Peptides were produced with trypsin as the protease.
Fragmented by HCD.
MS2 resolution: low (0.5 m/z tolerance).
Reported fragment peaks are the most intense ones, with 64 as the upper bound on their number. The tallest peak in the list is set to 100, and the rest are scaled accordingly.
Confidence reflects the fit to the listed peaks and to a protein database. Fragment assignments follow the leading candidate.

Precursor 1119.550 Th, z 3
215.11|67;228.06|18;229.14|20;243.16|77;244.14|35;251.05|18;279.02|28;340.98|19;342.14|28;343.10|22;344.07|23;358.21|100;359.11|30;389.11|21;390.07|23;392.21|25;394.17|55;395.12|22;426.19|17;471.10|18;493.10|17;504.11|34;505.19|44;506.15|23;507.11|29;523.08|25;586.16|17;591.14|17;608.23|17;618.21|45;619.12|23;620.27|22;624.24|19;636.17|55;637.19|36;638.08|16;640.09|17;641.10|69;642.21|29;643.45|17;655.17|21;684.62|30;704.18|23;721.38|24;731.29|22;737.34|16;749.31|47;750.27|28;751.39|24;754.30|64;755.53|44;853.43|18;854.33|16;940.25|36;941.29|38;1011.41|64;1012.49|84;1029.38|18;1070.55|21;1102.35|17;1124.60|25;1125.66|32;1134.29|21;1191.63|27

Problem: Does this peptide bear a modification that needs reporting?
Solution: No, there is none to report.

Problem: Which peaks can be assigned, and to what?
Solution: 215.11: a2, 243.16: b2, 358.21: b3, 359.11: b3 isotope, 389.11: y3, 493.10: a4, 504.11: y4, 608.23: a5 or y16+++, 618.21: b5-H2O, 619.12: b5-H2O isotope, 624.24: y5-NH3, 636.17: b5, 641.10: y5, 642.21: y5 isotope, 731.29: b6-H2O, 737.34: y6-NH3, 749.31: b6, 750.27: b6 isotope, 754.30: y6, 853.43: y7, 940.25: y8, 1011.41: y9, 1012.49: y18++, 1124.60: y10

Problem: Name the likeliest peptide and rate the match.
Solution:
- IEDYDLLNDENSIENIVDQIASVIHDNQK	0.99

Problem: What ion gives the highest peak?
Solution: m/z 358.21 is due to b3, that is, the first 3 residues (IED), charge 1+.